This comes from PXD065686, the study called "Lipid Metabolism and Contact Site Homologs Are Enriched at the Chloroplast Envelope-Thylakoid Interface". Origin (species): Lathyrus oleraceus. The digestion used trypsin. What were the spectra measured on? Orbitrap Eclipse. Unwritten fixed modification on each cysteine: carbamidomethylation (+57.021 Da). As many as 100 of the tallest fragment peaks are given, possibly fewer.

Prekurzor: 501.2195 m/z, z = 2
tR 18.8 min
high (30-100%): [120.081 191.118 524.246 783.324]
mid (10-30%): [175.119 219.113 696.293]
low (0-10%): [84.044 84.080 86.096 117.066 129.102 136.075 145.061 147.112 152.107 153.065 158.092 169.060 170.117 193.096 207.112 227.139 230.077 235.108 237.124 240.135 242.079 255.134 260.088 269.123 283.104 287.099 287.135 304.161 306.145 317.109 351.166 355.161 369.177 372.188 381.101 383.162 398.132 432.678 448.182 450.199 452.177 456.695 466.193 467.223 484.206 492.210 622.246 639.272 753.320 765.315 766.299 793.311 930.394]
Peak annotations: 84.044 = imm E-H2O, 117.066 = internal-SG-CO, 120.081 = imm F, 136.075 = imm Y, 145.061 = internal-SG, 158.092 = y1-NH3, 175.119 = y1, 191.118 = a2, 207.112 = internal-FS-CO, 219.113 = b2, 230.077 = internal-GDG, 235.108 = internal-FS, 242.079 = internal-SGD-H2O, 260.088 = internal-SGD, 287.135 = y2-NH3, 304.161 = y2, 306.145 = b3, 317.109 = internal-SGDG, 383.162 = y7-H2O^2+, 450.199 = y3-NH3, 456.695 = y8-H2O^2+, 467.223 = y3, 492.210 = precursor-H2O^2+, 524.246 = y4, 622.246 = y5-NH3, 639.272 = y5, 696.293 = y6, 765.315 = y7-H2O, 766.299 = y7-NH3, 783.324 = y7, 930.394 = y8
First choice: AFSGDGYER, probability 99%
Modified residues: none; Formula: C43H60N12O16; Theoretical neutral mass: 1000.4250 Da; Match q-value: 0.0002; Residues whose order the peaks leave open: none